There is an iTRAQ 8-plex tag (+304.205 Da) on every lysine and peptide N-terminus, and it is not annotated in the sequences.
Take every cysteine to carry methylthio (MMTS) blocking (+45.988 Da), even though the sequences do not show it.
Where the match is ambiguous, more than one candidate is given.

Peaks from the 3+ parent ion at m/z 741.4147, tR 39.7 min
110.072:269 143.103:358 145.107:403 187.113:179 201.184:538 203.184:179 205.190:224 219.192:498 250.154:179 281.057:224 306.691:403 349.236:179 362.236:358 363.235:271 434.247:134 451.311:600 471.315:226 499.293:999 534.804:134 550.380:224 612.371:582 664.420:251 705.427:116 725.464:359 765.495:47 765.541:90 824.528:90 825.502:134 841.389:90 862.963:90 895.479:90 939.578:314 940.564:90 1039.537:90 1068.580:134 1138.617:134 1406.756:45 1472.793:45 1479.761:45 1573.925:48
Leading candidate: GHIIVDEFQNTNVK
Estimated probability: 0.99
Other contenders: none
Molecular formula: C85[13C]14H160N26[15N]2O29
Calculated monoisotopic mass: 2221.2316 Da
Bonds covered: 9 of 13
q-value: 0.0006
Protein match: Glutathione reductase, mitochondrial (GSR, P00390)
Residues: 355-368
Species: Homo sapiens
Observed mass: 2221.222 Da
Order not shown by the fragments: D6-E7, F8-T11
Labelled peaks: 451.311: y1, 550.380: y2, 664.420: y3, 362.236: b1, 499.293: b2, 250.154: b2 2+, 612.371: b3, 306.691: b3 2+, 725.464: b4, 363.235: b4 2+, 824.528: b5, 1068.580: b7, 534.804: b7 2+, 1479.761: y10-H2O, 110.072: immonium H

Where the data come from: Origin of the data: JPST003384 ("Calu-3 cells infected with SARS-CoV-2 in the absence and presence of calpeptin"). The sample is from Homo sapiens. Experimental condition: strain: Calu-3; material: cells. Digestion was done with trypsin. Tandem mass spectra were obtained on TripleTOF 5600.